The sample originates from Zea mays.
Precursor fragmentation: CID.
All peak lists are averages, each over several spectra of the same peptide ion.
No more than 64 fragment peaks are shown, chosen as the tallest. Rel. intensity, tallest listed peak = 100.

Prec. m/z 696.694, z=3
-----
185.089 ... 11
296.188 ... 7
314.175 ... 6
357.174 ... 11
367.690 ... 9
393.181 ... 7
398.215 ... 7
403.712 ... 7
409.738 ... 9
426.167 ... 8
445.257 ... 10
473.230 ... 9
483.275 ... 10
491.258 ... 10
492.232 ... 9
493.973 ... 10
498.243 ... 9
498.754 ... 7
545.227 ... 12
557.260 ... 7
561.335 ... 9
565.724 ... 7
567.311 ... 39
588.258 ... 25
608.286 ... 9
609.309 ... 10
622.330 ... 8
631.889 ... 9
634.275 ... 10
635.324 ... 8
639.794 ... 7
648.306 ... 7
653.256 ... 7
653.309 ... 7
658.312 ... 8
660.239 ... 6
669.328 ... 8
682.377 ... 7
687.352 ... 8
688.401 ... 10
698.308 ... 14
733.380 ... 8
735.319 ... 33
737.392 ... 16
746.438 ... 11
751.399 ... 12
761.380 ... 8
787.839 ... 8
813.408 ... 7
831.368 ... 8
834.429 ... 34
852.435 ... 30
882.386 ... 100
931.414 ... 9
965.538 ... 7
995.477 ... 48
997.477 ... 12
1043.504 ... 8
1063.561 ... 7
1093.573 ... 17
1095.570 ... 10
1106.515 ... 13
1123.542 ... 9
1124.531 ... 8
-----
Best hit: PLLQDPSTLQIFFDYYK, 99%
Mods: none; Molecular formula: C101H146N20O28; Theoretical neutral mass: 2087.0615 Da; Share of listed intensity explained: 54%
Marked peaks:
- 473.230: y(3)
- 588.258: y(4)
- 735.319: y(5)
- 882.386: y(6)
- 995.477: y(7)
- 498.243: y(7)²⁺
- 1123.542: y(8)
- 669.328: y(10)²⁺
- 761.380: y(12)²⁺
- 567.311: b(5)
- 751.399: b(7)
- 852.435: b(8)
- 965.538: b(9)
- 1093.573: b(10)
- 1106.515: y(8)-NH3
- 733.380: b(7)-H2O
- 834.429: b(8)-H2O
- 185.089: internal PS
- 357.174: internal LQD
- 426.167: internal FDY
- 1124.531: y(8)+i